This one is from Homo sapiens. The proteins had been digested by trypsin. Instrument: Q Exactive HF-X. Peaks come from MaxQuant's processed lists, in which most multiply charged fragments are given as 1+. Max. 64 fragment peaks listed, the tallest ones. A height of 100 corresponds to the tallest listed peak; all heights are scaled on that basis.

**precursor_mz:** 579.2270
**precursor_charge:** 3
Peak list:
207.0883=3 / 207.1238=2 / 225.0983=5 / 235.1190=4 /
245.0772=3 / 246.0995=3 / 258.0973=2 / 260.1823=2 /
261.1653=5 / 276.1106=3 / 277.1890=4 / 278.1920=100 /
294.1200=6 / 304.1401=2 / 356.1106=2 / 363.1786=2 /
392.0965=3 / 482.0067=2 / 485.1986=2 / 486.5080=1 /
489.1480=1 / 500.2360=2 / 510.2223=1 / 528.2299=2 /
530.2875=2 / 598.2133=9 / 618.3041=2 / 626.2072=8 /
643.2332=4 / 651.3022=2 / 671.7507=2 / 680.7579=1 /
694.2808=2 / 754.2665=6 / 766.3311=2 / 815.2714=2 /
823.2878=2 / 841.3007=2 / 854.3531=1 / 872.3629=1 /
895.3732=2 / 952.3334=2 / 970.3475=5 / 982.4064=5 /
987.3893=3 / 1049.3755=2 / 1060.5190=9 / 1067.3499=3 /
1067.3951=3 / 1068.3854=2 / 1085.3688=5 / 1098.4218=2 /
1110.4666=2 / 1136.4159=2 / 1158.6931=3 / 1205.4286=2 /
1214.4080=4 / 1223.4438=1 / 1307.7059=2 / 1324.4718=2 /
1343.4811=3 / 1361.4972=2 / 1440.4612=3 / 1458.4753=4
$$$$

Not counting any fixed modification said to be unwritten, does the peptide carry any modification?
Yes (phosphorylation on S3 and a heavy SILAC label on R14).

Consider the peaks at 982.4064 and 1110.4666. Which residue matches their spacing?
Spacing 128.0602 -> glutamine (Q), residue mass 128.0586.

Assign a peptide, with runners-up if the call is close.
HSS[Phospho]PHQSEDEEDPR[Label:13C(6)]
Conf.: high, 95%

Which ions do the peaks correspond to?
278.1920: y2 +PR[Label:13C(6)], 651.3022: y5 +EED, 766.3311: y6 +D, 895.3732: y7 +E, 982.4064: y8 +S, 1110.4666: y9 +Q, 225.0983: b2 +HS, 392.0965: b3 +S[Phospho], 489.1480: b4 +P, 245.0772: b4(2+), 626.2072: b5 +H, 754.2665: b6 +Q, 841.3007: b7 +S, 970.3475: b8 +E, 1085.3688: b9 +D, 1214.4080: b10 +E, 1458.4753: b12 +ED, 260.1823: y2-H2O, 261.1653: y2-NH3, 207.0883: b2-H2O, 294.1200: b3-H3PO4, 528.2299: b5-H3PO4, 823.2878: b7-H2O, 872.3629: b8-H3PO4, 952.3334: b8-H2O, 987.3893: b9-H3PO4, 1067.3499: b9-H2O, 1440.4612: b12-H2O, 680.7579: b12-H3PO4(2+), 598.2133: a5, 207.1238: int. PH-CO, 235.1190: int. PH, 363.1786: int. PHQ, 694.2808: int. PHQSED

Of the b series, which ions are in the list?
b2, b3, b4, b5, b6, b7, b8, b9, b10 and b12.

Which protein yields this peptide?
Glycogen [starch] synthase, muscle (GYS1, P13807), residues 651 to 664.

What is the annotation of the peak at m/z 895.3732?
The peak at m/z 895.3732 is y7: the last 7 residues (EDEEDPR), charge 1+.